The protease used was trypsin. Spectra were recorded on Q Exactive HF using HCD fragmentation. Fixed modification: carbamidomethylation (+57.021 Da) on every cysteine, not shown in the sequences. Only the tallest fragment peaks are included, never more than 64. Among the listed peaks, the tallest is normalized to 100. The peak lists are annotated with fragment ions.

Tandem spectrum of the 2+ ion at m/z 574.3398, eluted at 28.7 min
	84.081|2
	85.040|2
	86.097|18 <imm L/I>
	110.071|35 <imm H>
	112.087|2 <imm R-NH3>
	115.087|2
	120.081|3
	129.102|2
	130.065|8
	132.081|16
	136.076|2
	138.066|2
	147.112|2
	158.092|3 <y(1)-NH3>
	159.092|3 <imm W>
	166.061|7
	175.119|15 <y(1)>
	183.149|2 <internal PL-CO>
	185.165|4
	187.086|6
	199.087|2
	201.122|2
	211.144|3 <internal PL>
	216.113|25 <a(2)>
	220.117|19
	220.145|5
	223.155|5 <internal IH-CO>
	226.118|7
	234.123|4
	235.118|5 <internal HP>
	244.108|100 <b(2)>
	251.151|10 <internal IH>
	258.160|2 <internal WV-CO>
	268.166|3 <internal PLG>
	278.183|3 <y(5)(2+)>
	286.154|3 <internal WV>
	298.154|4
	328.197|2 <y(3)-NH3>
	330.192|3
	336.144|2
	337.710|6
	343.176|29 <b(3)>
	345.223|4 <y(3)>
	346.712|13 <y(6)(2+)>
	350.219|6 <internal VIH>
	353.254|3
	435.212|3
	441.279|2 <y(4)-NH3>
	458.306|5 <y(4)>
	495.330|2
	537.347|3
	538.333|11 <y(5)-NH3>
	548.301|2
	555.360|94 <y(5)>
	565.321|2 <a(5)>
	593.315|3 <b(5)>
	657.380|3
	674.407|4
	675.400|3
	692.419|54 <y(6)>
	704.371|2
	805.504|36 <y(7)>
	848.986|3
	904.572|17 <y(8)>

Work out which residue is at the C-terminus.
Arginine, R.

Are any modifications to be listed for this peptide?
None.

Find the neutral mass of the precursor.
(m/z − 1.00728) × 2 = 1146.665 Da.

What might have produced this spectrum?
GWVIHPLGLR 0.99

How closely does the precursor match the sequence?
A theoretical m/z of 574.3404 puts the error at -1.0 ppm.

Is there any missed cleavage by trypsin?
No missed cleavages.

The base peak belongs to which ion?
The peak at m/z 244.108 is the ion b(2), which here means the first 2 residues (GW), charge 1+.